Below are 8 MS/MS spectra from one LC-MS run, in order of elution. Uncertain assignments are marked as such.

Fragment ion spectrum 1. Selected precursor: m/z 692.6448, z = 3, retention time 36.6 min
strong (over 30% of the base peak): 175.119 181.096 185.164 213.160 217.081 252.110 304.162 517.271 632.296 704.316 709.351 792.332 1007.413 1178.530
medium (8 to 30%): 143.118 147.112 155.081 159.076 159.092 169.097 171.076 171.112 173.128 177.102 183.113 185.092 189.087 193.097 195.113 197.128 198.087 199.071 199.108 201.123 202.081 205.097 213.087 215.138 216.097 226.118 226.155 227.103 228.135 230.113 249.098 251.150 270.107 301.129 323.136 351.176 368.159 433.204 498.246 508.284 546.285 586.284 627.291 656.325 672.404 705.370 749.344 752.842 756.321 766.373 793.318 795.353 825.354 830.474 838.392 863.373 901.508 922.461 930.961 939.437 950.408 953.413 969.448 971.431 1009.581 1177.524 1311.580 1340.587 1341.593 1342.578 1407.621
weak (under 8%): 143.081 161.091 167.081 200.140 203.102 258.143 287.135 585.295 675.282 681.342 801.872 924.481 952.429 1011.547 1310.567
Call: DPSVDITQDLVDESEEER (long shot) or GLVAEDAGEYLC(+57.02)M(+15.99)C(+57.02)GKER via the M+2 peak (long shot)
Peaks accounted for, assuming the first: 175.119: y1, 304.162: y2, 433.204: y3, 213.087: b2, 971.431: b9, 287.135: y2-NH3, 838.392: b8-H2O, 953.413: b9-H2O, 185.092: a2

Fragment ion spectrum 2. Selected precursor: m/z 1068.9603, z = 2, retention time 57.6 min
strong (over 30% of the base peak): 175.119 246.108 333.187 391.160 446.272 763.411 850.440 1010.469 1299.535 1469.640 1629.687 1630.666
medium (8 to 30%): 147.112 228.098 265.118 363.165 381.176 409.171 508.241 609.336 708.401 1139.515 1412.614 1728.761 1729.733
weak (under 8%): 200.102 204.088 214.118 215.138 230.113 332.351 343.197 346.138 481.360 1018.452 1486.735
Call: SGTYVC(+57.02)GLC(+57.02)EC(+57.02)SPGYLGTR (near certain)
Chemical formula: C88H137N25O31S3 | Matched intensity: 80%
Peaks accounted for: 175.119: y1, 333.187: y3, 446.272: y4, 609.336: y5, 763.411: y7, 850.440: y8, 1010.469: y9, 1139.515: y10, 1299.535: y11, 1412.614: y12, 1469.640: y13, 1629.687: y14, 1728.761: y15, 246.108: b3, 409.171: b4, 508.241: b5, 228.098: b3-H2O, 391.160: b4-H2O, 381.176: a4, 265.118: int(TY)

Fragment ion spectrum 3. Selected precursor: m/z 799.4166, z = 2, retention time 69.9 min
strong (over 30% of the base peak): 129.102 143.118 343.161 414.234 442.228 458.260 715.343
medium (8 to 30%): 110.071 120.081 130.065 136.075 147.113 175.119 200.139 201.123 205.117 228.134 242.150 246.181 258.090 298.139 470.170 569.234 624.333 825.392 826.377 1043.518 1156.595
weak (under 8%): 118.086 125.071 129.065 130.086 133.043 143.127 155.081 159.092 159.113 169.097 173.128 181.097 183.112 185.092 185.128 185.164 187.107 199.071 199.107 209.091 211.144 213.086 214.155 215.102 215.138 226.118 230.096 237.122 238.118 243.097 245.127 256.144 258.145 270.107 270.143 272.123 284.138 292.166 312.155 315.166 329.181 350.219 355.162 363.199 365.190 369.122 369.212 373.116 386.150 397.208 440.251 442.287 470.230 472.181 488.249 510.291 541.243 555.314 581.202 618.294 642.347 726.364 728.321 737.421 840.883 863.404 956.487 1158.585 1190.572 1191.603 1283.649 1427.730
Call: (+57.02)-LGDVISIQPC(+57.02)PDVK (very likely)
Chemical formula: C69H116N18O23S | Matched intensity: 74%
Peaks accounted for: 147.113: y1, 246.181: y2, 458.260: y4, 618.294: y5, 715.343: y6, 956.487: y8, 1043.518: y9, 1156.595: y10, 1427.730: y13, 228.134: b2, 343.161: b3, 442.228: b4, 555.314: b5, 642.347: b6, 129.102: y1-H2O, 130.086: y1-NH3, 440.251: y4-H2O, 825.392: y7-H2O, 826.377: y7-NH3, 470.230: y8-NH3++, 624.333: b6-H2O, 737.421: b7-H2O, 143.118: a1, 200.139: a2, 315.166: a3, 414.234: a4, 173.128: int(IS-CO), 183.112: int(IS-H2O), 185.092: int(PD-CO), 187.107: int(DV-CO), 201.123: int(IS), 213.086: int(PD), 214.155: int(IQ-CO), 215.102: int(DV), 226.118: int(QP), 230.096: int(PC(+57.02)-CO), 242.150: int(IQ), 258.090: int(PC(+57.02)), 272.123: int(GDV), 312.155: int(PDV), 329.181: int(SIQ), 373.116: int(C(+57.02)PD), 386.150: int(QPC(+57.02)), 470.170: int(PC(+57.02)PD), 569.234: int(PC(+57.02)PDV), 133.043: C(cam) immonium

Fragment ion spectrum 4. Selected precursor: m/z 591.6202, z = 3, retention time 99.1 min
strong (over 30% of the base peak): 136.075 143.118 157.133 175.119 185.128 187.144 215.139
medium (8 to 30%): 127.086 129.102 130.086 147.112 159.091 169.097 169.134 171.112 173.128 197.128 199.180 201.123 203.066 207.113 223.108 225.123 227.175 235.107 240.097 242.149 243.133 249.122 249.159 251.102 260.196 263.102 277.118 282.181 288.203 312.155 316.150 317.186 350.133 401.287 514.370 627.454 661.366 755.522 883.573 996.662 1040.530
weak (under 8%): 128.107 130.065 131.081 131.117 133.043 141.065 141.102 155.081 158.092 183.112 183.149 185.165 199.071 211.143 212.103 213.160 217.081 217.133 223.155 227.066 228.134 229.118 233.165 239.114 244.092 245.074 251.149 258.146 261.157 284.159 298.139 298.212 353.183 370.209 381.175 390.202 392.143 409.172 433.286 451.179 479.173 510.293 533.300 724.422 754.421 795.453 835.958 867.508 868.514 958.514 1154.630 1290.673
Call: EDYSFTAYATISYLK via the M+1 peak (likely)
Peaks accounted for: 147.112: y1, 260.196: y2, 510.293: y4, 724.422: y6, 795.453: y7, 958.514: y8, 245.074: b2, 129.102: y1-H2O, 130.086: y1-NH3, 227.066: b2-H2O, 217.081: a2, 136.075: Y immonium

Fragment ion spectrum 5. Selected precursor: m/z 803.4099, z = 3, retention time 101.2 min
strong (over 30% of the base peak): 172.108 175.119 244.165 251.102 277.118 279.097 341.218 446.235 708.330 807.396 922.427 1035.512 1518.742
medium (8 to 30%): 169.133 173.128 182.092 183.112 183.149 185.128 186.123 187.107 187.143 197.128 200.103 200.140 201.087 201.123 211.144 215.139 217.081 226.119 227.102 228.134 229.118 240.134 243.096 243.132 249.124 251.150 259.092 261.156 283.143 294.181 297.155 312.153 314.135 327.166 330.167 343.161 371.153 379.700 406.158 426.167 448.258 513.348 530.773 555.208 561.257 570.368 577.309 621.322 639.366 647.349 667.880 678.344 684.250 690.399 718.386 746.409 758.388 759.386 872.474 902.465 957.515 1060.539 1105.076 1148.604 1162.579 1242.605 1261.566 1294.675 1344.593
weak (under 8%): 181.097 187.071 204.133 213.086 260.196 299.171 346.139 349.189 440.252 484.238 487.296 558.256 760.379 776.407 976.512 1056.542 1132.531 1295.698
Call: QAPQTIHLPSGEILDVFDAAER via the M+1 peak (very likely)
Chemical formula: C106H167N29O35 | Matched intensity: 35%
Peaks accounted for: 175.119: y1, 446.235: y4, 561.257: y5, 708.330: y6, 807.396: y7, 922.427: y8, 1035.512: y9, 1518.742: y14, 200.103: b2, 297.155: b3, 776.407: b7, 182.092: b2-H2O, 758.388: b7-H2O, 379.700: b7-H2O++, 1056.542: b10-NH3, 1242.605: b12-NH3, 621.322: b12-H2O++, 678.344: b13-NH3++, 172.108: a2, 327.166: int(PQT), 371.153: int(PSGE), 440.252: int(PQTI), 484.238: int(PSGEI), 577.309: int(PQTIH), 759.386: b7-H2O iso1

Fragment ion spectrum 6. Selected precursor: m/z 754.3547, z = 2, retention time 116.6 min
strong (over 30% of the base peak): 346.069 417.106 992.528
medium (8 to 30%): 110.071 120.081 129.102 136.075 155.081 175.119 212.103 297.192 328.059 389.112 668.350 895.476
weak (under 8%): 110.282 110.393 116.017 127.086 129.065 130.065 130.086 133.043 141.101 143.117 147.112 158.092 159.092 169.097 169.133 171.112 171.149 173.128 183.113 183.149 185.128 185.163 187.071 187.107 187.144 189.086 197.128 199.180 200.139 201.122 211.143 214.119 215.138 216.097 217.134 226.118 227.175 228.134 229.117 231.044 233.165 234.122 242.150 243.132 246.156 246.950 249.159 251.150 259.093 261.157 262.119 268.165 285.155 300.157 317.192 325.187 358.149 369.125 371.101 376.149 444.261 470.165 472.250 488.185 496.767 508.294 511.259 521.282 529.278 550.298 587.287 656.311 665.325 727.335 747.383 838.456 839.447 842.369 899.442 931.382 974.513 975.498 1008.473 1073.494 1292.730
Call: C(+39.99)SDAVPGGLFGFAAR (likely)
Peaks accounted for: 175.119: y1, 246.156: y2, 317.192: y3, 521.282: y5, 668.350: y6, 838.456: y8, 895.476: y9, 992.528: y10, 496.767: y10++, 231.044: b2, 346.069: b3, 417.106: b4, 158.092: y1-NH3, 975.498: y10-NH3, 328.059: b3-H2O, 116.017: a1, 389.112: a4, 127.086: int(PG-CO), 143.117: int(AV-CO), 155.081: int(PG), 169.133: int(VP-CO), 171.112: int(AV), 187.071: int(DA), 197.128: int(VP), 212.103: int(PGG), 228.134: int(GGL), 233.165: int(LF-CO), 261.157: int(LF), 268.165: int(AVP), 325.187: int(AVPG), 529.278: int(PGGLFG), 120.081: F immonium

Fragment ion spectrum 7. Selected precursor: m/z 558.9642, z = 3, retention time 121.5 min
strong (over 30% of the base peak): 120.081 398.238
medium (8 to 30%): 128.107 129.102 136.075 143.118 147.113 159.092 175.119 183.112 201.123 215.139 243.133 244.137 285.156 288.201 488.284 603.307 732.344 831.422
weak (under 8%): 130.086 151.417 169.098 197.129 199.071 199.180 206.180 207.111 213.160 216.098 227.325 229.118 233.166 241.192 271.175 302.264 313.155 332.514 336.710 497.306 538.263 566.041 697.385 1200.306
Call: (+57.02)-LNLVEAFVEDAELR (likely)
Peaks accounted for: 175.119: y1, 288.201: y2, 488.284: y4, 603.307: y5, 732.344: y6, 831.422: y7, 285.156: b2, 398.238: b3, 497.306: b4, 697.385: b6, 271.175: y2-NH3, 143.118: a1, 201.123: int(VE-CO), 213.160: int(LV), 215.139: int(EL-CO), 229.118: int(VE), 243.133: int(EL), 120.081: F immonium

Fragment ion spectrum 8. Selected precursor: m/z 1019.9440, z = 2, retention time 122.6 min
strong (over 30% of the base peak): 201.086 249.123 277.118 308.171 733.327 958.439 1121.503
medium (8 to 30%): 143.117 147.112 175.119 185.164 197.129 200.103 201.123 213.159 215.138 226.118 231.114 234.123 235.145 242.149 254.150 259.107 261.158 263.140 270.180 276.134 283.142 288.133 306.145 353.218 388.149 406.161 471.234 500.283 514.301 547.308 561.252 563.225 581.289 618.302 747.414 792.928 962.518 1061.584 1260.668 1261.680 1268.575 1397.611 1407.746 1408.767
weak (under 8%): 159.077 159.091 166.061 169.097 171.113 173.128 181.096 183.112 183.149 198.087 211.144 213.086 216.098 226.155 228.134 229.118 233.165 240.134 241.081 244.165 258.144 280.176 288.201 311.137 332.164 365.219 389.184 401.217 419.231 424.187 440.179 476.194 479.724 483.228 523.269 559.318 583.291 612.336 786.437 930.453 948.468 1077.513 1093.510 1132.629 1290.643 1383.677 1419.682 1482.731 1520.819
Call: (+57.02)-IHYFDPQYFEFEFEA (very likely)
Chemical formula: C100H123N19O28 | Matched intensity: 32%
Peaks accounted for: 171.113: b1, 308.171: b2, 471.234: b3, 618.302: b4, 733.327: b5, 958.439: b7, 479.724: b7++, 1121.503: b8, 561.252: b8++, 1268.575: b9, 1397.611: b10, 201.086: y2-H2O, 143.117: a1, 280.176: a2, 1093.510: a8, 388.149: int(EFE-H2O), 389.184: int(PQY), 406.161: int(EFE), 424.187: int(FEF), 440.179: int(YFE), 563.225: int(HYFD)

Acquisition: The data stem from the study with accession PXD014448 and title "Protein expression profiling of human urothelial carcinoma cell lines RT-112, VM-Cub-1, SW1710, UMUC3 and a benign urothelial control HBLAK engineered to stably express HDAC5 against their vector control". Taxonomy: Homo sapiens. The study examines how stable lentiviral overexpression of HDAC5 changes the proteome of four urothelial carcinoma cell lines (RT112, VM-Cub-1, SW1710, UM-UC-3), each compared with its vector-only control. A benign immortalized urothelial cell line (HBLAK) with vector only was included as a non-cancerous reference. Recorded for this sample: strain: UM-UC-3; material: cultured cells; genotype: HDAC5 overexpression (lentiviral); health: urothelial carcinoma; medium: DMEM GlutaMAX with 10% fetal calf serum. The digest was prepared with trypsin. The peptide ions were fragmented by HCD; the mass spectrometer was Q Exactive.